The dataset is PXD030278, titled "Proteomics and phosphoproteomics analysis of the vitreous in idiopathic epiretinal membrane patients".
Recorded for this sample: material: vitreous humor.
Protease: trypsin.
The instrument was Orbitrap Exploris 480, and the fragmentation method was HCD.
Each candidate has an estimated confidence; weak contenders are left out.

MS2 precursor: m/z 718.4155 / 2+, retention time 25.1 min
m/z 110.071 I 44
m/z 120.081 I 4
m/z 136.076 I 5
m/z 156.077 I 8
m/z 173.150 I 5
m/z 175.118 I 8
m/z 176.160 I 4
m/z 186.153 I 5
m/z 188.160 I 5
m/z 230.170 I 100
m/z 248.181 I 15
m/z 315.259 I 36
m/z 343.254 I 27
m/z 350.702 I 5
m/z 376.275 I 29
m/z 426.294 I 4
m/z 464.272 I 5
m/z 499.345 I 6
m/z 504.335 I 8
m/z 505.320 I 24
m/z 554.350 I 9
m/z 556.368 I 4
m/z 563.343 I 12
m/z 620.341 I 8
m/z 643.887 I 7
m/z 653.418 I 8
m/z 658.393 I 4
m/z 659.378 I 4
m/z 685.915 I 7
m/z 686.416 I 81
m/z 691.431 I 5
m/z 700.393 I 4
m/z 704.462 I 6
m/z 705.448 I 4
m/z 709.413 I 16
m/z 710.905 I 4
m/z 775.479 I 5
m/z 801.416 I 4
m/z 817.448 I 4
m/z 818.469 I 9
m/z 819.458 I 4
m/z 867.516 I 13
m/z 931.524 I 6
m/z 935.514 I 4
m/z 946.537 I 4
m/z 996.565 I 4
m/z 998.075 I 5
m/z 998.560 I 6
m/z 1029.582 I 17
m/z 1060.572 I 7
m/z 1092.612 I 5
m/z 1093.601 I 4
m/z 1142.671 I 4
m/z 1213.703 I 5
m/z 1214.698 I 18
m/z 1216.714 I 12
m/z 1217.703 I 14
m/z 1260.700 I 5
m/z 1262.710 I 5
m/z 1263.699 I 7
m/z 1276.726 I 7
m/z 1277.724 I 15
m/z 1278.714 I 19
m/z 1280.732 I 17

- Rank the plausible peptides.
  (tmt)-IM(ox)QVVDEK(tmt) (confidence 0.99)

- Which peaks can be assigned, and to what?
  cleaved tag at 230.170 | precursor-CH4SO++ at 686.416 | a1 at 315.259 | y1 at 376.275 | b1 at 343.254 | y2 at 505.320 | y7-CH4SO at 1029.582 | precursor-H2O++ at 709.413 | b6-CH4SO at 867.516 | b3-CH4SO at 554.350 | y5 at 818.469 | y3 at 620.341 | b4-CH4SO at 653.418 | b7 at 1060.572 | b6 at 931.524 | b2-CH4SO at 426.294 | y6 at 946.537 | b4-NH3 at 700.393

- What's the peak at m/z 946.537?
  The m/z 946.537 peak is y6, meaning the last 6 residues (QVVDEK), charge 1+.

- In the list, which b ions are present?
  b1, b6 and b7.

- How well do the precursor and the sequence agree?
  The error is +0.5 ppm, given a calculated m/z of 718.4152.

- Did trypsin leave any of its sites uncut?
  There are none.